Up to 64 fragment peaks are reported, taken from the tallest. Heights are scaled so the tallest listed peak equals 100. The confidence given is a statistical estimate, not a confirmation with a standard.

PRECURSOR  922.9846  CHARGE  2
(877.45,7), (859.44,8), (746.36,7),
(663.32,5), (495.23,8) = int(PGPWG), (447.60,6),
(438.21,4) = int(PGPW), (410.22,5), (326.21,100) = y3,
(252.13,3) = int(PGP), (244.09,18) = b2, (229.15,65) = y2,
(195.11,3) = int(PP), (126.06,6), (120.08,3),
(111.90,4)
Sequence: DQVTQAPGPWGPATLPPL - 60% or anything else - 40%
Precursor neutral mass: 1843.955 Da

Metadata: The sample was obtained from Synechococcus elongatus PCC 7942 = FACHB-805. Recorded for this sample: strain: PCC 7942; material: isolated thylakoid membranes; genotype: wild type; medium: BG11; treatment: growth light (40 µmol photons m-2 s-1); time: 14 days. Cleavage enzyme: trypsin. The spectra were recorded on Q Exactive.